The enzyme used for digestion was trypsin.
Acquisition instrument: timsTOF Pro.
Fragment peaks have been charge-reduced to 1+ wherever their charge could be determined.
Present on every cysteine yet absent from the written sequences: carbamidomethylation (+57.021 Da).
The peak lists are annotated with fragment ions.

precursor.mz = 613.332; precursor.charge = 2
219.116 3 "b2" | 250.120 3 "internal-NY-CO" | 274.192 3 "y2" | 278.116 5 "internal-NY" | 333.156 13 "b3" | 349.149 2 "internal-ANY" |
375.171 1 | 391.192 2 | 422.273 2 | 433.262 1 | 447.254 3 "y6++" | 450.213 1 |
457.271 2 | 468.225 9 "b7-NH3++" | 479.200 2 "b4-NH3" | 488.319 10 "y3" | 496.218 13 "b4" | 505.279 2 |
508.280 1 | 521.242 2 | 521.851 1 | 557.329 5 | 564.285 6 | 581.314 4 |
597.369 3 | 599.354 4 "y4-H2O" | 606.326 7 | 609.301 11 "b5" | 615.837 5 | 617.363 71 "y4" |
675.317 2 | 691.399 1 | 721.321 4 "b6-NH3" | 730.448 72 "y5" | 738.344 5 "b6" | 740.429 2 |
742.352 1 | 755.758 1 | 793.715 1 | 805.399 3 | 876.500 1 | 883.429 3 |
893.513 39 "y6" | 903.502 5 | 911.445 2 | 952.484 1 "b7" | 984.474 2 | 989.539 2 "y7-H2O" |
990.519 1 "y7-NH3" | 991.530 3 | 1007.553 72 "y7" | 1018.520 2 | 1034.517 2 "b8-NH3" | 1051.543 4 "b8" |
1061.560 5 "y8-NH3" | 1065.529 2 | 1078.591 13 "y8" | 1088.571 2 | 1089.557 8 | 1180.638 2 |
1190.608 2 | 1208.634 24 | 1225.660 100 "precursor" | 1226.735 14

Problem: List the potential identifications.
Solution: FANYIEK[hydroxyisobutyryl]VR
Match confidence: strong

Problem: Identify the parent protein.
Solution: Desmin (Des, P31001), residues 118 to 126.